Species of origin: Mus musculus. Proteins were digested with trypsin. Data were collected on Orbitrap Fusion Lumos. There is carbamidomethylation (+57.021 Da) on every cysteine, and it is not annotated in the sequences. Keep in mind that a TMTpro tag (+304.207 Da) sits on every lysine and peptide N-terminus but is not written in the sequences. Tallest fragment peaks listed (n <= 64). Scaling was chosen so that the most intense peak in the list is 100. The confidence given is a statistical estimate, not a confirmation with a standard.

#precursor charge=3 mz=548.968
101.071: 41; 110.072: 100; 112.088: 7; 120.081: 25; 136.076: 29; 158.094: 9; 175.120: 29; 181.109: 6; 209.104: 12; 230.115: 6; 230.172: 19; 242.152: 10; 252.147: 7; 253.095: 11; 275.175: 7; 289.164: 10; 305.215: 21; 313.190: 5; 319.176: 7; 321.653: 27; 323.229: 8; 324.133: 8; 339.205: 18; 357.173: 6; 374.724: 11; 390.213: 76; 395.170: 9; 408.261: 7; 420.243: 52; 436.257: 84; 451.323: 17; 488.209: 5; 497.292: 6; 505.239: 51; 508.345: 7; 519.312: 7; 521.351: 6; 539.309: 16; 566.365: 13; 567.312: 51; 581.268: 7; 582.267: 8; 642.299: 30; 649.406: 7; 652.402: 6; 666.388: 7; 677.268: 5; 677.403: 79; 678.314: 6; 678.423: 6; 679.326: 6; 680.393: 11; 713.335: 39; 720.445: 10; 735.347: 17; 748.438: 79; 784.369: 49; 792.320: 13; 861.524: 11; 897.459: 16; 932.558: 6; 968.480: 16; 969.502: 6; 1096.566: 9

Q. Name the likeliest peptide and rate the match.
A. MLQALAAHDAGSR [99%]

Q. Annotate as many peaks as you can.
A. immonium Q at 101.071 | immonium H at 110.072 | immonium R-17 at 112.088 | y1-17 at 158.094 | y1 at 175.120 | int(AH-28) at 181.109 | int(AH) at 209.104 | int(LQ) at 242.152 | int(HD) at 253.095 | cleaved tag at 305.215 | int(LQA) at 313.190 | y3 at 319.176 | y6(2+) at 321.653 | int(AHD) at 324.133 | y7(2+) at 357.173 | y4 at 390.213 | int(AAHD) at 395.170 | a1 at 408.261 | b1 at 436.257 | y5-17 at 488.209 | y5 at 505.239 | a2 at 521.351 | y6 at 642.299 | a3 at 649.406 | b3 at 677.403 | y7 at 713.335 | a4 at 720.445 | b4 at 748.438 | y8 at 784.369 | b5 at 861.524 | y9 at 897.459 | b6 at 932.558 | y11 at 1096.566

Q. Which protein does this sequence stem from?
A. Cullin-9 (Cul9, Q80TT8), residues 189 to 201.

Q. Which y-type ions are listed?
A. y1, y3, y4, y5, y6, y7, y8, y9 and y11.

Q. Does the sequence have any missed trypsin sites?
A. Count: 0.

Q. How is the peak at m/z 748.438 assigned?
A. m/z 748.438 = b4; the first 4 residues (MLQA), charge 1+.